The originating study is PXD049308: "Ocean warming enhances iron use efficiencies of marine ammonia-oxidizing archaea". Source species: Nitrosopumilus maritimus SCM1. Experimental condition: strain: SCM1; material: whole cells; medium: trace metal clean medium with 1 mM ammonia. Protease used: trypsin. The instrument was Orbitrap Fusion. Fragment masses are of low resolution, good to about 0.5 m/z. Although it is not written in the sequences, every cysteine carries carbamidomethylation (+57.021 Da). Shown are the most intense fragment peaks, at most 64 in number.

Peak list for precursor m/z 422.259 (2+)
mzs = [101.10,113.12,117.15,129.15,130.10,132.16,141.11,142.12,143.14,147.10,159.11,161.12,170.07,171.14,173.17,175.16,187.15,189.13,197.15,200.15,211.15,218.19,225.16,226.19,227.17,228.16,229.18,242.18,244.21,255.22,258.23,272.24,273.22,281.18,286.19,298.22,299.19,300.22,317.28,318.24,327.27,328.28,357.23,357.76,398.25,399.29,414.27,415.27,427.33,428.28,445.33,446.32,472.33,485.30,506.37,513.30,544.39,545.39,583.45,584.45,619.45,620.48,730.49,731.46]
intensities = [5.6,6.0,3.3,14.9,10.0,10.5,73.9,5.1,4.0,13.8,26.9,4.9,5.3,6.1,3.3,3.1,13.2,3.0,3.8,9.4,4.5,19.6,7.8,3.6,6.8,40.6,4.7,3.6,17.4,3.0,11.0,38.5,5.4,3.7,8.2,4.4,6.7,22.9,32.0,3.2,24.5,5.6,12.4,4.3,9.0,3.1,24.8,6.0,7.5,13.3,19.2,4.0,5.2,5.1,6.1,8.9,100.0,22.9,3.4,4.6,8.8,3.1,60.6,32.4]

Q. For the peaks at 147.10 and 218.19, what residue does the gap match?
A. The gap amounts to 71.09; the matching residue is alanine (A) at residue mass 71.04.

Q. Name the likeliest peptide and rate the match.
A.
1) IWVQVAK | 99%

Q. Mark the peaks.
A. 129.15 y1-H2O; 147.10 y1; 159.11 immonium W; 200.15 y2-H2O; 218.19 y2; 272.24 a2; 300.22 b2; 317.28 y3; 399.29 b3; 427.33 y4-H2O; 428.28 y4-NH3; 445.33 y4; 446.32 y4 iso1; 544.39 y5; 545.39 y5 iso1; 730.49 y6; 731.46 y6 iso1

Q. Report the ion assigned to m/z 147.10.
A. The ion y1 gives the peak at m/z 147.10; it corresponds to the last residue (K), charge 1+.

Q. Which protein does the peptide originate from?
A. Uncharacterized protein (Nmar_1758, A9A3V4), residues 103 to 109.